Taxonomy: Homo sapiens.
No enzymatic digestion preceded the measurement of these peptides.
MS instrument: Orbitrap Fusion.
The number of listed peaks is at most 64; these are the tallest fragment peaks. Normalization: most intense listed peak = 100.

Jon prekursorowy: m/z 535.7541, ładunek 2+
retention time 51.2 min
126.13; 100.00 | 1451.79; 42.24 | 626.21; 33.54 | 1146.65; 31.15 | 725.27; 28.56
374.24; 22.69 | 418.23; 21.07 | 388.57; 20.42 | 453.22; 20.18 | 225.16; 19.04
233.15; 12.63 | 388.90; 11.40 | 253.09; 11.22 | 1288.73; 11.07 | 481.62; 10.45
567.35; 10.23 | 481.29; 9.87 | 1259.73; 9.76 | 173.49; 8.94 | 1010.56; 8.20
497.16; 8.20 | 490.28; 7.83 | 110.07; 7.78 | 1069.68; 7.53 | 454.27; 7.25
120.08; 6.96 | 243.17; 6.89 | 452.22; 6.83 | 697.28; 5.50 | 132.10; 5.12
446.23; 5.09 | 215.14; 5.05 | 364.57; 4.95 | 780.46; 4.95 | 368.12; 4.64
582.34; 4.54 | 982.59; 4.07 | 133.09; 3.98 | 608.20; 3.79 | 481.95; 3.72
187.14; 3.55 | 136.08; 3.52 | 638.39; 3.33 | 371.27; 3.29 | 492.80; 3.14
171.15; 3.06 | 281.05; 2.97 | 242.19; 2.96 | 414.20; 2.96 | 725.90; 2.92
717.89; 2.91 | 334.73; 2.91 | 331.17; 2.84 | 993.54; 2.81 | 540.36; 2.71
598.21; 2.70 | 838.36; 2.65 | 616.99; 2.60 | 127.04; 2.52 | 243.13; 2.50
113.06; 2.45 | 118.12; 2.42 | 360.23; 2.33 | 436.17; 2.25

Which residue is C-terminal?
Leucine or isoleucine (L/I).

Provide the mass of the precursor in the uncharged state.
The neutral mass is 1069.494 Da, from (m/z − 1.00728) × 2.

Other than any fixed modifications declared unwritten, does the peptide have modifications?
Modifications to report: none.

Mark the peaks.
immonium H (110.07), y1 (132.10), y2-H2O (215.14), y2 (233.15), b2 (253.09), b3 (368.12), b4 (497.16), a5 (598.21), b5-H2O (608.20), b5 (626.21), a6 (697.28), b6 (725.27), b7 (838.36)

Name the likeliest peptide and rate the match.
DHDEEVITL
Conf.: 99%
Also possible: n/a

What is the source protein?
Phospholipid-transporting ATPase VA (ATP10A, O60312), residues 907 to 915.

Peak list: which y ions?
y1 and y2.